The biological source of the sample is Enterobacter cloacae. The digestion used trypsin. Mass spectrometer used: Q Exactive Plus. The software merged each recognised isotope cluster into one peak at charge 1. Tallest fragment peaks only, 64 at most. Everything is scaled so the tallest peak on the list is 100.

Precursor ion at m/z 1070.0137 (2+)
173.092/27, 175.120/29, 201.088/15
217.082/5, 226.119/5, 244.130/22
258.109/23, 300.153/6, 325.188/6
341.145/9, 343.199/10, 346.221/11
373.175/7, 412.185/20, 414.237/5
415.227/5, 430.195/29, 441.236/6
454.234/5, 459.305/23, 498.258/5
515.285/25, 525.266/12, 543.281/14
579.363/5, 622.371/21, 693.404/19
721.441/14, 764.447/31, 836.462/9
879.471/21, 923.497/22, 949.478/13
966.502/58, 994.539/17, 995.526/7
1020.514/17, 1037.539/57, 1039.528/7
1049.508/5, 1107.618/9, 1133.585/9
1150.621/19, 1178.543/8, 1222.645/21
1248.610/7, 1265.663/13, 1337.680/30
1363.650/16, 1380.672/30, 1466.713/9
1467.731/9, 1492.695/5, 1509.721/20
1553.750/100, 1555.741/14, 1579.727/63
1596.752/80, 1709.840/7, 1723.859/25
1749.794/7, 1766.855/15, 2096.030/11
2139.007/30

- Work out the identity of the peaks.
  m/z 173.092: b2
m/z 175.120: y1
m/z 201.088: internal AE
m/z 217.082: internal SE
m/z 226.119: b3-H2O
m/z 244.130: b3
m/z 258.109: internal AEG
m/z 346.221: y2
m/z 373.175: b4
m/z 412.185: b5-H2O
m/z 430.195: b5
m/z 459.305: y3
m/z 515.285: a6
m/z 525.266: b6-H2O
m/z 543.281: b6
m/z 622.371: y4
m/z 693.404: y5
m/z 764.447: y6
m/z 879.471: y7
m/z 949.478: y8-NH3
m/z 966.502: y8
m/z 1020.514: y9-NH3
m/z 1037.539: y9
m/z 1133.585: y10-NH3
m/z 1150.621: y10
m/z 1248.610: y11-NH3
m/z 1265.663: y11
m/z 1363.650: y12-NH3
m/z 1380.672: y12
m/z 1492.695: y13-NH3
m/z 1509.721: y13
m/z 1579.727: y14-NH3
m/z 1596.752: y14
m/z 1709.840: y15
m/z 1766.855: y16

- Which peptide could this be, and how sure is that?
  TAAEGISEDDLASDAAYLK[+43.0058]R
Posterior probability: 90%

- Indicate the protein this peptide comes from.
  Ribonuclease G (rnG, A0A6S5JRH5), residues 172 to 191.

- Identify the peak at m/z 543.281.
  That peak, m/z 543.281, is b6: the first 6 residues (TAAEGI), charge 1+.

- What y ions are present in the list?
  y1, y2, y3, y4, y5, y6, y7, y8, y9, y10, y11, y12, y13, y14, y15 and y16.

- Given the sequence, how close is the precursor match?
  Computed m/z 1070.0137, giving 0.0 ppm error.